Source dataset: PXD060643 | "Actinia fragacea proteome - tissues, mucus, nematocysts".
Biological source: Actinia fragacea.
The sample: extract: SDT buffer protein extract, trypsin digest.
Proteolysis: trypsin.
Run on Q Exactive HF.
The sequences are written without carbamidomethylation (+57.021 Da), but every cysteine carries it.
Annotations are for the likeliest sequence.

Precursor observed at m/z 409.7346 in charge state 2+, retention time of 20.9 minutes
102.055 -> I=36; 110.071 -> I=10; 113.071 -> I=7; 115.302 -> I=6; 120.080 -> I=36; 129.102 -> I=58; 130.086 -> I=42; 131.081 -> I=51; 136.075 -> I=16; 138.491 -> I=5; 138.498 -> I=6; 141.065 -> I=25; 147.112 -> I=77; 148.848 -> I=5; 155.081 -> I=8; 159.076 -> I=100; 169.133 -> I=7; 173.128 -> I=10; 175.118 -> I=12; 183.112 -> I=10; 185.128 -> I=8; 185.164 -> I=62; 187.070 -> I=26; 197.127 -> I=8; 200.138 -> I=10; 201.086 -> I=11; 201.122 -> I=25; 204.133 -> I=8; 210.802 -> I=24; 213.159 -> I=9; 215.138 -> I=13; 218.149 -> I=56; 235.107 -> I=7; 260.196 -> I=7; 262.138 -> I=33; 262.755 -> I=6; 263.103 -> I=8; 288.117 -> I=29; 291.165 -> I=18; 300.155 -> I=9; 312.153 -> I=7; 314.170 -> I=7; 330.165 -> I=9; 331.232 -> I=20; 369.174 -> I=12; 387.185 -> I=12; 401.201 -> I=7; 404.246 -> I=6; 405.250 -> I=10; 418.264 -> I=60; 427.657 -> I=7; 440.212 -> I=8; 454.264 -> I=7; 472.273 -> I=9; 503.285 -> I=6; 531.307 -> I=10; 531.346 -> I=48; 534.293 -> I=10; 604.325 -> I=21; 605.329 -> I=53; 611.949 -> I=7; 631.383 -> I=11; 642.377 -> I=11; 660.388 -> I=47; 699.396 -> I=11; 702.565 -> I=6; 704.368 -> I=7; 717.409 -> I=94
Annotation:
mz,ion
147.112,y1 +K
218.149,y2 +A
331.232,y3 +L
418.264,y4 +S
531.346,y5 +L
660.388,y6 +E
717.409,y7 +G
159.076,b2 +TG
288.117,b3 +E
401.201,b4 +L
129.102,y1-H2O
130.086,y1-NH3
200.138,y2-H2O
201.122,y2-NH3
642.377,y6-H2O
699.396,y7-H2O
141.065,b2-H2O
131.081,a2
185.128,int(LA)
187.070,int(GE)
300.155,int(GEL)
312.153,int(ELS-H2O)
330.165,int(ELS)
387.185,int(GELS)
102.055,imm E
Putative IDs:
#1 TGELSLAK	99%
PTMs: none
Molecular formula: C35H63N9O13
Intensity explained: 62%
Backbone bonds with an ion: 7 of 7
Observed mass: 817.455 Da
Residues whose order the peaks leave open: none